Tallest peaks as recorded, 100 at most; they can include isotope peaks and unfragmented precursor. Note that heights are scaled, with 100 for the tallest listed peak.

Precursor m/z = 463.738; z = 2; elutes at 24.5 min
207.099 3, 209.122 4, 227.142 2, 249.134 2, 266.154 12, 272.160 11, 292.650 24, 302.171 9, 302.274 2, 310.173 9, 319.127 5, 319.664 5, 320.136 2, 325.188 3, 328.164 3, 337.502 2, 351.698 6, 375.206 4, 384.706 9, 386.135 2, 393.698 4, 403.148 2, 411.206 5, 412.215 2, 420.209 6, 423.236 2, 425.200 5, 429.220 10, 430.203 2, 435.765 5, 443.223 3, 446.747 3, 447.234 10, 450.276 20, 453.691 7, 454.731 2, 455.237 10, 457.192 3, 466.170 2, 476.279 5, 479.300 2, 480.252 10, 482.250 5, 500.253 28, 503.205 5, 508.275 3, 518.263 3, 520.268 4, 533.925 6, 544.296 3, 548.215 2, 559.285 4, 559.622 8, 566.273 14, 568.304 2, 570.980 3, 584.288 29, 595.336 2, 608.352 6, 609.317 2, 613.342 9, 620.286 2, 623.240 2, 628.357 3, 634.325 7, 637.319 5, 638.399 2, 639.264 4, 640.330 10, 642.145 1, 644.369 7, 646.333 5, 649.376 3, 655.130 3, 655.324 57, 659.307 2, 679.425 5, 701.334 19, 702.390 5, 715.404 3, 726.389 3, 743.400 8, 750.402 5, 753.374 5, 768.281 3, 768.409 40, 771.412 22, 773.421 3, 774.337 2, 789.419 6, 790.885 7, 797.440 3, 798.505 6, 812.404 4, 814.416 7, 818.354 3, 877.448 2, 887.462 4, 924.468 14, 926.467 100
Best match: SALAHKYH (prob. 95%)
PTMs: none; Theoretical neutral mass: 925.4770 Da; Matched intensity: 55%; Bonds covered: 6 of 7; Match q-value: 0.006; Measured neutral mass: 925.461 Da
Peak identities: 319.127 (y2 +YH); 447.234 (y3 +K); 584.288 (y4 +H); 292.650 (y4^2); 655.324 (y5 +A); 328.164 (y5^2); 768.409 (y6 +L); 384.706 (y6^2); 272.160 (b3 +SAL); 480.252 (b5 +AH); 608.352 (b6 +K); 771.412 (b7 +Y); 429.220 (y3-H2O); 430.203 (y3-NH3); 566.273 (y4-H2O); 319.664 (y5-NH3^2); 325.188 (b4-H2O); 753.374 (b7-H2O); 454.731 (precursor-H2O^2); 455.237 (precursor-NH3^2); 926.467 (precursor); 450.276 (internal LAHK); 500.253 (internal AHKY); 320.136 (y2+i)

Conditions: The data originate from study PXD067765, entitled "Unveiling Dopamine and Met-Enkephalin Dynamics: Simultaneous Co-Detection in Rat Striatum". The sample was sourced from Rattus norvegicus. There was no protease digestion in this experiment. The instrument was timsTOF Pro 2.